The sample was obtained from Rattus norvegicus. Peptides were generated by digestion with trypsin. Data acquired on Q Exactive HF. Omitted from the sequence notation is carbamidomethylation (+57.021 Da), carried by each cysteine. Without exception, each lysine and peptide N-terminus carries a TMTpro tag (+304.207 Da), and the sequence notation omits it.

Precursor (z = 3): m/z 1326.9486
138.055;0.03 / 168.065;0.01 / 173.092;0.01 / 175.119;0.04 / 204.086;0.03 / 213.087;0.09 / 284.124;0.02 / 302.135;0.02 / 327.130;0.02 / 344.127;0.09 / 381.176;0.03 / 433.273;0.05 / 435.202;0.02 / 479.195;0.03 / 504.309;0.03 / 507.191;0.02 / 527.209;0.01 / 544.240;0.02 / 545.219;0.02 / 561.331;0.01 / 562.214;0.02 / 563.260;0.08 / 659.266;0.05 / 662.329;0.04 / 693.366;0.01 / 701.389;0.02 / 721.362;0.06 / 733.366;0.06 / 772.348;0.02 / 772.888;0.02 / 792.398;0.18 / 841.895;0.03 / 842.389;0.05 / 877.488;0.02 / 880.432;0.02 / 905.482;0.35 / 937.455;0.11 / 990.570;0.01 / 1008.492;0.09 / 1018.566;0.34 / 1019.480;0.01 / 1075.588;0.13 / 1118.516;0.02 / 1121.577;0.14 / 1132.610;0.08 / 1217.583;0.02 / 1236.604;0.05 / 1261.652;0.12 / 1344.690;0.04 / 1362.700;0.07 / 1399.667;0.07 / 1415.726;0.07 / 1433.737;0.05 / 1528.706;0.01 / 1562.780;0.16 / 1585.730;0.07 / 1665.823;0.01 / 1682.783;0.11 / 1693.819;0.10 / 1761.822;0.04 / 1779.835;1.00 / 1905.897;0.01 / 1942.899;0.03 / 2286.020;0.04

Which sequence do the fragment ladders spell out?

The 3+ precursor at m/z 1326.9486 corresponds to a neutral mass of 3977.824 Da.

The y ions, taken from the C-terminus, build up from water plus a proton (19.018):
y1 175.119: +156.101 = R
y3 435.202: +260.083 = a gap, perhaps E + M
y ion 563.260: +128.058 = a gap, perhaps Q, or A + G
y ion 662.329: +99.069 = V
y ion 733.366: +71.037 = A
y ion 880.432: +147.066 = F
y ion 937.455: +57.023 = G
y ion 1008.492: +71.037 = A
y ion 1121.577: +113.085 = L/I
y ion 1236.604: +115.027 = D
y ion 1399.667: +163.063 = Y
y ion 1528.706: +129.039 = E
y ion 1585.730: +57.024 = G
y ion 1682.783: +97.053 = P
y ion 1779.835: +97.052 = P
y ion 1942.899: +163.064 = Y
y ion 2286.020: +343.121 = a gap that this step does not resolve
Going from the last y ion to the whole peptide (MH+): 1692.81 = a gap that this step does not resolve

We read the b series from the N-terminus, starting from a proton (1.007):
b1 433.273: +432.266 = Q with the terminal +304.21
b2 504.309: +71.036 = A
b3 561.331: +57.022 = G
b4 721.362: +160.031 = C(+57.02)
b5 792.398: +71.036 = A
b6 905.482: +113.084 = L/I
b7 1018.566: +113.084 = L/I
b8 1075.588: +57.022 = G
b9 1132.610: +57.022 = G
b10 1261.652: +129.042 = E
b11 1362.700: +101.048 = T
b12 1433.737: +71.037 = A
b13 1562.780: +129.043 = E
b14 1693.819: +131.039 = M
b16 1905.897: +212.078 = a gap, perhaps D + P

b 1905.897 plus y 1942.899 differs from the neutral mass plus two protons by 131.04 = M

Result: QAGCALLGGETAEM[212.078 Da]MYPPGEYDLAGFAV[128.058 Da][260.083 Da]R, incomplete where a mass is shown. Leu and Ile weigh the same, so both are written L.

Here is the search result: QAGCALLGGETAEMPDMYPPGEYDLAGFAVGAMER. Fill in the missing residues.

212.078 Da is PD, whose residues add up to 212.080.
128.058 Da is GA, whose residues add up to 128.059.
260.083 Da is ME, whose residues add up to 260.083.
Its calculated mass is 3977.827 Da, and the precursor gives 3977.824.

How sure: 0.99
Peak identities: [(175.119, "y1 +R"), (435.202, "y3 +ME"), (563.260, "y5 +GA"), (662.329, "y6 +V"), (733.366, "y7 +A"), (880.432, "y8 +F"), (937.455, "y9 +G"), (1008.492, "y10 +A"), (1121.577, "y11 +L"), (1236.604, "y12 +D"), (1399.667, "y13 +Y"), (1528.706, "y14 +E"), (1585.730, "y15 +G"), (1682.783, "y16 +P"), (841.895, "y16(2+)"), (1779.835, "y17 +P"), (1942.899, "y18 +Y"), (2286.020, "y21 +PDM"), (433.273, "b1 +Q"), (504.309, "b2 +A"), (561.331, "b3 +G"), (721.362, "b4 +C"), (792.398, "b5 +A"), (905.482, "b6 +L"), (1018.566, "b7 +L"), (1075.588, "b8 +G"), (1132.610, "b9 +G"), (1261.652, "b10 +E"), (1362.700, "b11 +T"), (1433.737, "b12 +A"), (1562.780, "b13 +E"), (1693.819, "b14 +M"), (1905.897, "b16 +PD"), (1761.822, "y17-H2O"), (1344.690, "b11-H2O"), (1415.726, "b12-H2O"), (693.366, "a4"), (877.488, "a6"), (990.570, "a7"), (1665.823, "a14"), (173.092, "internal-TA"), (213.087, "internal-PD"), (284.124, "internal-PGE"), (302.135, "internal-ETA"), (344.127, "internal-MPD"), (381.176, "internal-PPGE"), (507.191, "internal-PDMY"), (544.240, "internal-PPGEY"), (562.214, "internal-PGEYD"), (659.266, "internal-PPGEYD"), (842.389, "y16(2+) isotope")]